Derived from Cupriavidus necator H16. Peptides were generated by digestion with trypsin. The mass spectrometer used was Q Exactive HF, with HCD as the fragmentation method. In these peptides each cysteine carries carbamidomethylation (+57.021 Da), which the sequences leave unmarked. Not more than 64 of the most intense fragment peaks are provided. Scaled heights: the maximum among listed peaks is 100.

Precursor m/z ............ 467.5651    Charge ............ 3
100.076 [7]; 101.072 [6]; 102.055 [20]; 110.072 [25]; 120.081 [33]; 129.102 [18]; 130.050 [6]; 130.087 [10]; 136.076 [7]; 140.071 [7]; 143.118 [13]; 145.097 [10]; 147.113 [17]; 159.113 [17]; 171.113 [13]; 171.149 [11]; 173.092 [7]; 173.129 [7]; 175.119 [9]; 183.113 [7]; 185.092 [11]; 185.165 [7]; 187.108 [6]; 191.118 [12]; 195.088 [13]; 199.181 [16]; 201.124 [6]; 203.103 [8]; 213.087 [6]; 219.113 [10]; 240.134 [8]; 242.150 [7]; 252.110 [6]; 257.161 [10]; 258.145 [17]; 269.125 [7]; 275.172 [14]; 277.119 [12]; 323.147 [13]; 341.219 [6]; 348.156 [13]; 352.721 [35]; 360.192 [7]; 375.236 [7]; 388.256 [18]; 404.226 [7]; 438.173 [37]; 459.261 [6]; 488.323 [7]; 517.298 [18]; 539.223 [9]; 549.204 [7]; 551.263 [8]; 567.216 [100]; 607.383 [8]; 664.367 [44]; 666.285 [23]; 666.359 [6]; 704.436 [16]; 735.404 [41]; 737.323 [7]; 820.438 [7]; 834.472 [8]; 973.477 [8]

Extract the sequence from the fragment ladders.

The precursor ion (m/z 467.5651, charge 3+) has a neutral mass of 1399.673 Da.

Reading from the C-terminal end, the y series starts at water plus a proton (19.018):
y1 147.113: +128.095 = K
y2 275.172: +128.059 = Q
y3 388.256: +113.084 = L/I
y4 517.298: +129.042 = E
y5 664.367: +147.069 = F
y6 735.404: +71.037 = A
y7 834.472: +99.068 = V
From the final y ion to the full peptide (MH+): 566.21 = a gap (residues unknown)

From a start of one proton (1.007), the b ions read from the N-terminal end:
b2 195.088: +194.081 = a gap, perhaps G + H
b3 252.110: +57.022 = G
b4 323.147: +71.037 = A
b5 438.173: +115.026 = perhaps D
b6 567.216: +129.043 = E
b7 666.285: +99.069 = V
b8 737.323: +71.038 = A

Partial sequence: <194.081>GA<115.026>EVAFELQK. I and L are not distinguished.

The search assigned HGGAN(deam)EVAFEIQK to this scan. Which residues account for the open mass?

HG accounts for the 194.081 gap (calc. 194.080).
N(deam) accounts for the 115.026 gap (calc. 115.027).
The peptide's calculated mass is 1399.673 Da.

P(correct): 99%
Identified fragments:
| m/z | ion |
|---|---|
| 147.113 | y1+ |
| 275.172 | y2+ |
| 388.256 | y3+ |
| 517.298 | y4+ |
| 664.367 | y5+ |
| 735.404 | y6+ |
| 834.472 | y7+ |
| 195.088 | b2+ |
| 252.110 | b3+ |
| 323.147 | b4+ |
| 438.173 | b5+ |
| 567.216 | b6+ |
| 666.285 | b7+ |
| 737.323 | b8+ |
| 129.102 | y1-H2O+ |
| 130.087 | y1-NH3+ |
| 257.161 | y2-H2O+ |
| 258.145 | y2-NH3+ |
| 549.204 | b6-H2O+ |
| 539.223 | a6+ |
| 143.118 | int VA-CO |
| 171.113 | int VA |
| 191.118 | int AF-CO |
| 219.113 | int AF |
| 242.150 | int IQ |
| 277.119 | int FE |
| 348.156 | int AFE |
| 101.072 | imm(Q) |
| 102.055 | imm(E) |
| 110.072 | imm(H) |
| 120.081 | imm(F) |